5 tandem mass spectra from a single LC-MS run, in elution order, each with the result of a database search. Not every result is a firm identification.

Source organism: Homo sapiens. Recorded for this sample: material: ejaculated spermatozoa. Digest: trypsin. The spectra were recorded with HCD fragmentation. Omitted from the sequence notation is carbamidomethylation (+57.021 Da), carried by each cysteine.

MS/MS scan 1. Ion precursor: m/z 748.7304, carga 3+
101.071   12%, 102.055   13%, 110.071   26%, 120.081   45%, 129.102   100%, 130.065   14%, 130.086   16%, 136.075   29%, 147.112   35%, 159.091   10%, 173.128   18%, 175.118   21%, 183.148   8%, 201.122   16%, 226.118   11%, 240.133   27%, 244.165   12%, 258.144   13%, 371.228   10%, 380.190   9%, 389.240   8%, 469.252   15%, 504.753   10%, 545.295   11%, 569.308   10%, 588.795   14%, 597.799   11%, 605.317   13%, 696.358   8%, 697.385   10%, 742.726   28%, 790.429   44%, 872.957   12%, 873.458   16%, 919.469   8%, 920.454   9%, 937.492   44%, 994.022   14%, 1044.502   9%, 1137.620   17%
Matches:
1. EKLEHIEEVSLFGKSELEK, almost certain
Chemical formula: C100H162N24O34 | Cleavages seen: 11 of 18 | Protein: Centrosomal protein of 135 kDa (CEP135, Q66GS9) | Protein's organism: Homo sapiens | Observed mass: 2243.169 Da | Stretches of unproven order: E1-K2, H5-E8, G13-K14, S15-E16, L17-E18
Peak identities:
101.071   12% "?", 102.055   13% "a1", 110.071   26% "Imm-H", 120.081   45% "Imm-F", 129.102   100% "y1-H2O", 130.065   14% "?", 130.086   16% "y1-NH3", 136.075   29% "?", 147.112   35% "y1", 159.091   10% "?", 173.128   18% "internal SL-CO", 175.118   21% "?", 183.148   8% "?", 201.122   16% "internal SL", 226.118   11% "?", 240.133   27% "b2-H2O", 244.165   12% "?", 258.144   13% "b2", 371.228   10% "b3", 380.190   9% "internal LEH", 389.240   8% "y3", 469.252   15% "y8++", 504.753   10% "b8++", 545.295   11% "?", 569.308   10% "y10++", 588.795   14% "b10-H2O++", 597.799   11% "b10++", 605.317   13% "y5", 696.358   8% "?", 697.385   10% "?", 742.726   28% "parent-H2O+++", 790.429   44% "y7", 872.957   12% "y15++", 873.458   16% "y15++ M+1", 919.469   8% "b16-H2O++", 920.454   9% "?", 937.492   44% "y8", 994.022   14% "y17++", 1044.502   9% "?", 1137.620   17% "y10"

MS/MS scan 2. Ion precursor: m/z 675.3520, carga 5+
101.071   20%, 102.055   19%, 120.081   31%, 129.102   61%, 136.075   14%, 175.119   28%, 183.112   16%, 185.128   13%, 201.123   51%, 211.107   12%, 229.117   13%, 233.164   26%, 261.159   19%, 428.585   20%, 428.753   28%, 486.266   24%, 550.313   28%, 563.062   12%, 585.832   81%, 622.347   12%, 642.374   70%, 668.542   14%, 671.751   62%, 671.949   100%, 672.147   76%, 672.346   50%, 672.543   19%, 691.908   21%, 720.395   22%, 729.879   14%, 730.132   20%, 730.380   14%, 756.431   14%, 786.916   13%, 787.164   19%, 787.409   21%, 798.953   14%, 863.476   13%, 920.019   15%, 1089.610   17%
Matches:
1. EVDLKDYEDQQKQLEQ(deam)VIAKDLLPSRDR, more likely than not
2. EVDLKDYEDQQKQ(deam)LEQVIAKDLLPSRDR, less likely
Observed mass: 3371.724 Da
Peak identities under the best match:
101.071   20% "Imm-Q", 102.055   19% "a1", 120.081   31% "?", 129.102   61% "?", 136.075   14% "Imm-Y", 175.119   28% "y1", 183.112   16% "?", 185.128   13% "internal IA", 201.123   51% "a2", 211.107   12% "b2-H2O", 229.117   13% "b2", 233.164   26% "?", 261.159   19% "?", 428.585   20% "y11+++", 428.753   28% "y7++", 486.266   24% "y8++", 550.313   28% "y9++", 563.062   12% "?", 585.832   81% "y10++", 622.347   12% "?", 642.374   70% "y11++", 668.542   14% "?", 671.751   62% "parent-H2O^5", 671.949   100% "parent-NH3^5", 672.147   76% "parent-NH3^5 M+1", 672.346   50% "parent-NH3^5 M+2", 672.543   19% "parent-NH3^5 M+3", 691.908   21% "y12++", 720.395   22% "?", 729.879   14% "?", 730.132   20% "?", 730.380   14% "?", 756.431   14% "y13++", 786.916   13% "?", 787.164   19% "?", 787.409   21% "?", 798.953   14% "?", 863.476   13% "?", 920.019   15% "?", 1089.610   17% "?"

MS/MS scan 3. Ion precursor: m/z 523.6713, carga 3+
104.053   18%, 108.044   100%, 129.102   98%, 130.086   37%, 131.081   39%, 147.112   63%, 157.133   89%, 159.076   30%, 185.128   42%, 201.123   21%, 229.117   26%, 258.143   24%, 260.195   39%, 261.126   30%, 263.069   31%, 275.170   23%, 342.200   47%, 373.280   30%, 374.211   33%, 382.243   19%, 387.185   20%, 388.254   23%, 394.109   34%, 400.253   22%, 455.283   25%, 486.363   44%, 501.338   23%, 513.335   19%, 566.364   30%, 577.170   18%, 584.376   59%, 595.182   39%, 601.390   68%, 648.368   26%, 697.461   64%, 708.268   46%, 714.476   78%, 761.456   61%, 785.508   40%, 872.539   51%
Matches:
1. ALKLGTLSALDILIK, almost certain
Chemical formula: C73H133N17O20 | Cleavages seen: 10 of 14 | Protein: Cullin-associated NEDD8-dissociated protein 1 (CAND1, Q86VP6) | Protein's organism: Homo sapiens | Observed mass: 1567.992 Da | Stretches of unproven order: A1-L2, K3-T6
Peak identities:
104.053   18% "?", 108.044   100% "?", 129.102   98% "y1-H2O", 130.086   37% "y1-NH3", 131.081   39% "internal GT-CO", 147.112   63% "y1", 157.133   89% "a2", 159.076   30% "internal GT", 185.128   42% "b2", 201.123   21% "internal LS", 229.117   26% "internal LD", 258.143   24% "?", 260.195   39% "y2", 261.126   30% "?", 263.069   31% "?", 275.170   23% "?", 342.200   47% "internal LDI", 373.280   30% "y3", 374.211   33% "?", 382.243   19% "?", 387.185   20% "internal SALD", 388.254   23% "?", 394.109   34% "?", 400.253   22% "internal KLGT", 455.283   25% "internal LDIL", 486.363   44% "y4", 501.338   23% "?", 513.335   19% "?", 566.364   30% "b6-H2O", 577.170   18% "?", 584.376   59% "b6", 595.182   39% "?", 601.390   68% "y5", 648.368   26% "?", 697.461   64% "b7", 708.268   46% "?", 714.476   78% "y6", 761.456   61% "?", 785.508   40% "y7", 872.539   51% "y8"

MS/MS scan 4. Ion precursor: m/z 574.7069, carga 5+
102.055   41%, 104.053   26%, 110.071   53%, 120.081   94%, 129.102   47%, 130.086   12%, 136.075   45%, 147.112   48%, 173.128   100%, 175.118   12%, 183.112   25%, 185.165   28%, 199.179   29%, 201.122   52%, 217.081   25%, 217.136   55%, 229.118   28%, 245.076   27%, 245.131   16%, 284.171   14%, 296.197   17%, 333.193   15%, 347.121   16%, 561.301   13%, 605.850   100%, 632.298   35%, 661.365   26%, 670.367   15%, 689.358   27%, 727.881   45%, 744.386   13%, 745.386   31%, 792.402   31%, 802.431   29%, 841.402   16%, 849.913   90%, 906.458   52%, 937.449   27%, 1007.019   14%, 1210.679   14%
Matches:
1. MITSAAGIISLLDEDEPQLKEFALHK, highly likely
Chemical formula: C128H209N31O41S | Cleavages seen: 11 of 25 | Protein: 26S proteasome non-ATPase regulatory subunit 1 (PSMD1, Q99460) | Protein's organism: Homo sapiens | Observed mass: 2868.498 Da | Stretches of unproven order: M1-I2, T3-G7, I9-L11, P17-L24
Peak identities:
102.055   41% "Imm-E", 104.053   26% "Imm-M", 110.071   53% "Imm-H", 120.081   94% "Imm-F", 129.102   47% "y1-H2O", 130.086   12% "y1-NH3", 136.075   45% "?", 147.112   48% "y1", 173.128   100% "internal IS-CO", 175.118   12% "?", 183.112   25% "internal IS-H2O", 185.165   28% "?", 199.179   29% "?", 201.122   52% "internal IS", 217.081   25% "internal DE-CO", 217.136   55% "a2", 229.118   28% "internal LD", 245.076   27% "internal DE", 245.131   16% "b2", 284.171   14% "y2", 296.197   17% "?", 333.193   15% "?", 347.121   16% "?", 561.301   13% "?", 605.850   100% "y10++", 632.298   35% "b7", 661.365   26% "y11-H2O++", 670.367   15% "y11++", 689.358   27% "?", 727.881   45% "y12++", 744.386   13% "?", 745.386   31% "b8", 792.402   31% "y13++", 802.431   29% "?", 841.402   16% "y14-NH3++", 849.913   90% "y14++", 906.458   52% "y15++", 937.449   27% "?", 1007.019   14% "?", 1210.679   14% "y10"

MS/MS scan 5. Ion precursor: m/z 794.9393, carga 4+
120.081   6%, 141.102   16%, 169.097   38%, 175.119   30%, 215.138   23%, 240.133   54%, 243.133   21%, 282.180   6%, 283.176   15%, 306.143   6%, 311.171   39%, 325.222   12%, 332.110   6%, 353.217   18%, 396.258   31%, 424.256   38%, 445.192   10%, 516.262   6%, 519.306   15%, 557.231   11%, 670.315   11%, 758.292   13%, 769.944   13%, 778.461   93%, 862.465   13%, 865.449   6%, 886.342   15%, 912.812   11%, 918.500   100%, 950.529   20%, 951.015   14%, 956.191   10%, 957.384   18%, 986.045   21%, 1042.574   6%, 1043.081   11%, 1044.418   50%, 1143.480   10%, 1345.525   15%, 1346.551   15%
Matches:
1. APAALPALCDLLASAADPQIRQFAAVLTRR, highly likely
Chemical formula: C140H234N42O40S | Cleavages seen: 11 of 29 | Protein: Importin-4 (IPO4, Q8TEX9) | Protein's organism: Homo sapiens | Observed mass: 3175.728 Da | Stretches of unproven order: A1-P2, P6-A7, L8-C9, D10-L11, S14-D17, P18-R29
Peak identities:
120.081   6% "Imm-F", 141.102   16% "a2", 169.097   38% "b2", 175.119   30% "y1", 215.138   23% "internal LT", 240.133   54% "b3", 243.133   21% "?", 282.180   6% "internal ALP", 283.176   15% "a4", 306.143   6% "?", 311.171   39% "b4", 325.222   12% "?", 332.110   6% "?", 353.217   18% "internal PAAL", 396.258   31% "a5", 424.256   38% "b5", 445.192   10% "?", 516.262   6% "?", 519.306   15% "y13+++", 557.231   11% "?", 670.315   11% "?", 758.292   13% "?", 769.944   13% "y13-NH3++", 778.461   93% "y13++", 862.465   13% "y23+++", 865.449   6% "b9", 886.342   15% "?", 912.812   11% "?", 918.500   100% "y25+++", 950.529   20% "y17++", 951.015   14% "?", 956.191   10% "y26+++", 957.384   18% "?", 986.045   21% "y18++", 1042.574   6% "y19++", 1043.081   11% "y19++ M+1", 1044.418   50% "?", 1143.480   10% "?", 1345.525   15% "?", 1346.551   15% "?"